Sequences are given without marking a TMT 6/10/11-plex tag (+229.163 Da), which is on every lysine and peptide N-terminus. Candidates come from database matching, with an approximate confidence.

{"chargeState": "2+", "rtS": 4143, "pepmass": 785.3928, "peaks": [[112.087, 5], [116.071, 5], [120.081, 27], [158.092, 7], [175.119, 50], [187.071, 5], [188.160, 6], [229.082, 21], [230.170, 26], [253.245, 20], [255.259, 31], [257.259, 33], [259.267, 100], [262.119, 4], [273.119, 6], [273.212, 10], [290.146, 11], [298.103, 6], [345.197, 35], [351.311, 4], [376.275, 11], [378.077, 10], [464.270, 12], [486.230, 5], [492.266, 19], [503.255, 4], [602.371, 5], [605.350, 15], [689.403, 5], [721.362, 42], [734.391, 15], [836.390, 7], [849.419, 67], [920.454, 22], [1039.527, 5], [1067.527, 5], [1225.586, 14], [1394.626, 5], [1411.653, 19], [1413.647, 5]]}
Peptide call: DFLEDAFNVN(deam)R, 99%
Theoretical neutral mass: 1568.7674 Da | Matched intensity: 58% | Bond coverage: 9 of 10 | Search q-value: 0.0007 | Order not fixed by the main ion series: N8-V9
Fragment annotation: 849.419 is b5 | 175.119 is y1 | 721.362 is y6 | 345.197 is b1 | 120.081 is imm(F) | 230.170 is tag ion | 920.454 is b6 | 492.266 is b2 | 605.350 is b3 | 734.391 is b4 | 1225.586 is y10 | 464.270 is a2 | 290.146 is y2 | 158.092 is y1-NH3 | 836.390 is y7 | 273.119 is y2-NH3 | 112.087 is imm(R-NH3) | 1039.527 is a7 | 187.071 is internal DA | 486.230 is y4-NH3 | 1067.527 is b7 | 262.119 is internal FN | 503.255 is y4

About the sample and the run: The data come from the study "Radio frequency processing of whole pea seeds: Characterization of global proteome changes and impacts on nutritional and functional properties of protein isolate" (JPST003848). The sample under study is from Lathyrus oleraceus subsp. oleraceus. Sample details: material: seed protein isolate. enzyme=trypsin. For these measurements the instrument was Q Exactive.